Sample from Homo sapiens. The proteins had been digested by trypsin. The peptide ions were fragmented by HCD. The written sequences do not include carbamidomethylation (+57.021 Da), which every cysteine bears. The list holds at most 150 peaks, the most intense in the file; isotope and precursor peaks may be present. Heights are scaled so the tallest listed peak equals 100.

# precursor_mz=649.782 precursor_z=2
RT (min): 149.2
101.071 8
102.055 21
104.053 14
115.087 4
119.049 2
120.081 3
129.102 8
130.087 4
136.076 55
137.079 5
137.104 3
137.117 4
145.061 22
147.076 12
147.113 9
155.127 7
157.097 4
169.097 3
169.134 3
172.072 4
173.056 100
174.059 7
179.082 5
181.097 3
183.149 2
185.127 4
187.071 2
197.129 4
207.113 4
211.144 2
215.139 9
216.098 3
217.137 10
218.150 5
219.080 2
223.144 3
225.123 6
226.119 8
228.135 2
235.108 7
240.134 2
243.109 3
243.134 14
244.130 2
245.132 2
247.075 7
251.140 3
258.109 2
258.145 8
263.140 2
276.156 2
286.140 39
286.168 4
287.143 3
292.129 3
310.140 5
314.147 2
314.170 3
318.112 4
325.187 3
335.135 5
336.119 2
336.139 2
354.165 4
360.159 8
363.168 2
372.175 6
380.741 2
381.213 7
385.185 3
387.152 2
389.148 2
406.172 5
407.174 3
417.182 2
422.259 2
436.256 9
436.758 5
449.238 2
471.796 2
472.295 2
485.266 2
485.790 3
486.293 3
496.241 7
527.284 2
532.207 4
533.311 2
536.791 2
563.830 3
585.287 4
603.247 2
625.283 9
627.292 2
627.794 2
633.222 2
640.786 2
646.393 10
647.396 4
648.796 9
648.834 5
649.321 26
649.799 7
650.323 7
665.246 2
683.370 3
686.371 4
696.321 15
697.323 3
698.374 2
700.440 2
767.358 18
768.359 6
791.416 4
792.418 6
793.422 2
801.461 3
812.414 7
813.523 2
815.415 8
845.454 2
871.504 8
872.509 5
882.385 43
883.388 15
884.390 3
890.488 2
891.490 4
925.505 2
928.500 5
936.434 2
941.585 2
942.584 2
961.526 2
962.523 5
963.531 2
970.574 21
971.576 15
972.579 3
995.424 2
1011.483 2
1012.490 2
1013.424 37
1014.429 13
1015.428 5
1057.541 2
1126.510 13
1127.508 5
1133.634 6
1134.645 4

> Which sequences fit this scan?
{"[+43.0058]-EIMDAAEDYAK": "very high, 99%"}

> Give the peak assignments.
147.113 = y1 +K, 218.150 = y2 +A, 381.213 = y3 +Y, 496.241 = y4 +D, 625.283 = y5 +E, 696.321 = y6 +A, 767.358 = y7 +A, 882.385 = y8 +D, 1013.424 = y9 +M, 1126.510 = y10 +I, 173.056 = b1 +[+43.0058]-E, 286.140 = b2 +I, 417.182 = b3 +M, 532.207 = b4 +D, 603.247 = b5 +A, 129.102 = y1-H2O, 130.087 = y1-NH3, 995.424 = y9-H2O, 145.061 = a1, 258.145 = a2, 187.071 = internal-DA, 207.113 = internal-YA-CO, 217.137 = internal-IM-CO, 219.080 = internal-MD-CO, 235.108 = internal-YA, 245.132 = internal-IM, 247.075 = internal-MD, 258.109 = internal-DAA, 318.112 = internal-MDA, 360.159 = internal-IMD, 387.152 = internal-DAAE, 389.148 = internal-MDAA, 102.055 = immonium E, 104.053 = immonium M, 136.076 = immonium Y, 137.079 = immonium Y isotope, 174.059 = b1 isotope, 287.143 = b2 isotope, 697.323 = y6 isotope, 768.359 = y7 isotope, 883.388 = y8 isotope, 884.390 = y8 2nd isotope, 1014.429 = y9 isotope, 1015.428 = y9 2nd isotope, 1127.508 = y10 isotope

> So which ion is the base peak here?
The annotation at m/z 173.056 is b1, which stands for the first residue (E), charge 1+.

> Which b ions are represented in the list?
b1, b2, b3, b4 and b5.